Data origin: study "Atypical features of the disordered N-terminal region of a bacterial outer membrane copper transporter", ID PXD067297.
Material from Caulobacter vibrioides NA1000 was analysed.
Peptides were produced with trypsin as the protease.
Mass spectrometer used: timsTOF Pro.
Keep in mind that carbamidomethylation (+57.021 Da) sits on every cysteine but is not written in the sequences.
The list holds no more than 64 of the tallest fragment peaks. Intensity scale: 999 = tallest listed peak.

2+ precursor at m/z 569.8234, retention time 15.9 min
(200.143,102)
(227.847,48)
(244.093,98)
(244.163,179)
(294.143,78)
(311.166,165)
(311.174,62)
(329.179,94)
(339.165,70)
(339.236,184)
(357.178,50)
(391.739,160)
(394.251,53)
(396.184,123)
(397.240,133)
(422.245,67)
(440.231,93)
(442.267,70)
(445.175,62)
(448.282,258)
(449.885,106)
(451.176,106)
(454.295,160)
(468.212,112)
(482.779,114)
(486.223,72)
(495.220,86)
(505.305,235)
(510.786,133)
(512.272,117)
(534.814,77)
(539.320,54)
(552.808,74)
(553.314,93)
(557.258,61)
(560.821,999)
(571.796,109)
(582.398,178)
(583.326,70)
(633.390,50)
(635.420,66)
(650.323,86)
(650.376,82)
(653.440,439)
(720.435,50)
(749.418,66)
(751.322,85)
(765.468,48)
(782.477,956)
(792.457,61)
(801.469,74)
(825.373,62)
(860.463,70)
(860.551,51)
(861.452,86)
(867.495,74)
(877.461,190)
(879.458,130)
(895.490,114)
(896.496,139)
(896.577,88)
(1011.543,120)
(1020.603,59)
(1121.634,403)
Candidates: {"ENIEAKPIPK": 0.99}
Chemical formula: C51H87N13O16
Calculated monoisotopic mass: 1137.6394 Da
Precursor error: -6.3 ppm
Intensity explained: 50%
Marked peaks:
244.163 y2
454.295 y4
582.398 y5
653.440 y6
782.477 y7
391.739 y7²⁺
448.282 y8²⁺
505.305 y9²⁺
244.093 b2
357.178 b3
486.223 b4
557.258 b5
895.490 b8
339.165 b3-H2O
468.212 b4-H2O
329.179 a3
867.495 a8
560.821 p-H2O²⁺
442.267 internal IEAK